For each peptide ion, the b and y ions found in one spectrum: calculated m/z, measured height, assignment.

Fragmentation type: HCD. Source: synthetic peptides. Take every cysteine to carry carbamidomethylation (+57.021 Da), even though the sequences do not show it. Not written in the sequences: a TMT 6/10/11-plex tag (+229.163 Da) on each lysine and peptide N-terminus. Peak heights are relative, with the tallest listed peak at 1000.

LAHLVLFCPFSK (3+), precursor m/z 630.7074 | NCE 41
276.18,760 <b3^2>
332.72,870 <b4^2>
343.25,80 <b1>
354.22,30 <y4^2>
376.28,260 <y1>
382.26,430 <b5^2>
414.29,330 <b2>
434.23,10 <y5^2>
438.80,70 <b6^2>
463.31,380 <y2>
551.35,1000 <b3>
592.35,10 <b8^2>
610.38,270 <y3>
664.43,300 <b4>
707.43,680 <y4>
763.50,190 <b5>
867.46,120 <y5>
876.59,70 <b6>
1014.53,60 <y6>
1127.61,20 <y7>

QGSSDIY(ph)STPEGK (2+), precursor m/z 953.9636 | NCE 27
358.23,480 <b1>
376.28,190 <y1>
415.25,140 <b2>
433.30,830 <y2>
502.28,210 <b3>
562.34,40 <y3>
589.31,200 <b4>
659.39,1000 <y4>
704.34,790 <b5>
760.44,140 <y5>
817.43,250 <b6>
847.47,180 <y6>
1060.45,120 <b7>
1090.50,140 <y7>
1147.49,50 <b8>
1203.59,270 <y8>
1318.61,40 <y9>
1405.65,30 <y10>
1549.70,70 <y12>

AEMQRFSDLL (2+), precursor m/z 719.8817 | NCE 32
245.19,40 <y2>
301.21,50 <b1>
423.23,90 <b5^2>
430.25,80 <b2>
496.76,20 <b6^2>
540.28,20 <b7^2>
561.29,40 <b3>
597.79,1000 <b8^2>
654.33,150 <b9^2>
689.35,50 <b4>
992.52,20 <b6>
1009.51,40 <y8>
1138.56,30 <y9>

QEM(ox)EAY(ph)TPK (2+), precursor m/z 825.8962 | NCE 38
358.23,430 <b1>
376.28,150 <y1>
473.33,1000 <y2>
487.27,390 <b2>
574.38,190 <y3>
634.31,40 <b3>
763.35,90 <b4>
817.41,220 <y4>
834.39,70 <b5>
888.44,150 <y5>
1017.49,50 <y6>
1077.42,30 <b6>
1178.46,40 <b7>
1275.52,20 <b8>
1293.56,20 <y8>

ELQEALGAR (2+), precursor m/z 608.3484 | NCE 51
175.12,770 <y1>
246.16,70 <y2>
303.18,130 <y3>
359.21,1000 <b1>
416.26,70 <y4>
472.30,690 <b2>
487.30,200 <y5>
600.36,770 <b3>
616.34,50 <y6>
729.40,580 <b4>
744.40,30 <y7>
800.44,150 <b5>
857.48,60 <y8>

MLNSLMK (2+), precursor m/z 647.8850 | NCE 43
361.21,1000 <b1>
376.28,640 <y1>
474.29,410 <b2>
507.32,450 <y2>
588.34,410 <b3>
620.40,170 <y3>
675.37,470 <b4>
707.43,190 <y4>
788.45,250 <b5>
821.48,190 <y5>
919.49,90 <b6>
934.56,150 <y6>

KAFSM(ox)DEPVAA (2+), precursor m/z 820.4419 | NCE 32
161.09,49 <y2>
260.16,24 <y3>
357.21,317 <y4>
486.26,12 <y5>
520.30,49 <b5^2>
577.82,854 <b6^2>
587.43,122 <b1>
642.34,1000 <b7^2>
658.47,49 <b2>
690.87,561 <b8^2>
740.40,463 <b9^2>
775.92,134 <b10^2>
805.53,49 <b3>
892.57,37 <b4>
1154.63,61 <b6>
1283.67,98 <b7>

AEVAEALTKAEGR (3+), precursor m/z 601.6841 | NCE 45
175.12,410 <y1>
232.14,930 <y2>
301.21,400 <b1>
361.18,70 <y3>
395.24,40 <y5^2>
430.25,1000 <b2>
432.22,190 <y4>
445.77,50 <y6^2>
529.32,730 <b3>
537.83,170 <y8^2>
600.36,730 <b4>
602.35,110 <y9^2>
637.87,90 <y10^2>
686.42,70 <b9^2>
687.40,110 <y11^2>
721.93,30 <b10^2>
729.40,960 <b5>
751.92,60 <y12^2>
786.46,60 <b11^2>
789.48,80 <y5>
800.44,620 <b6>
814.97,110 <b12^2>
890.53,150 <y6>
913.52,160 <b7>
1003.61,110 <y7>
1014.57,120 <b8>
1074.65,190 <y8>
1203.69,140 <y9>
1274.73,250 <y10>
1373.80,50 <y11>

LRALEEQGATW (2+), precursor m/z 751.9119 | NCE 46
205.10,1000 <y1>
306.14,365 <y2>
406.76,654 <b5^2>
471.28,615 <b6^2>
499.36,154 <b2>
535.31,519 <b7^2>
563.82,404 <b8^2>
570.39,308 <b3>
683.48,269 <b4>
812.52,654 <b5>
941.56,769 <b6>
1069.62,115 <b7>
1126.64,192 <b8>

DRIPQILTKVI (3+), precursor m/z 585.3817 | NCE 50
132.10,36 <y1>
231.17,214 <y2>
251.15,1000 <b2^2>
307.69,54 <b3^2>
345.20,464 <b1>
356.22,179 <b4^2>
420.25,982 <b5^2>
476.79,428 <b6^2>
501.30,428 <b2>
533.33,250 <b7^2>
583.86,89 <b8^2>
588.43,250 <y3>
614.38,89 <b3>
689.48,411 <y4>
711.44,161 <b4>
802.56,214 <y5>
839.49,303 <b5>
915.64,36 <y6>
952.58,107 <b6>
1065.66,36 <b7>
1166.71,107 <b8>

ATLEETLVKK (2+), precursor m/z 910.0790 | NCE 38
301.21,830 <b1>
376.28,840 <y1>
402.26,820 <b2>
515.34,420 <b3>
523.87,140 <y5^2>
588.39,180 <y6^2>
644.38,700 <b4>
709.46,100 <y8^2>
722.44,190 <b9^2>
733.53,1000 <y2>
759.98,230 <y9^2>
773.42,620 <b5>
832.60,480 <y3>
874.47,530 <b6>
945.69,380 <y4>
987.56,460 <b7>
1046.73,390 <y5>
1086.62,450 <b8>
1175.78,320 <y6>
1304.82,310 <y7>
1417.90,190 <y8>
1443.88,100 <b9>

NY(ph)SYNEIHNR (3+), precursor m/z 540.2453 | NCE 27
175.12,130 <y1>
213.61,200 <y3^2>
270.16,270 <y4^2>
289.16,260 <y2>
334.68,100 <y5^2>
344.21,50 <b1>
391.70,380 <y6^2>
426.22,1000 <y3>
473.23,70 <y7^2>
539.30,560 <y4>
587.24,120 <b2>
665.79,150 <b8^2>
668.35,290 <y5>
674.27,490 <b3>
722.81,110 <b9^2>
782.39,230 <y6>
837.34,460 <b4>
945.45,20 <y7>
951.38,250 <b5>
1080.42,340 <b6>
1193.51,80 <b7>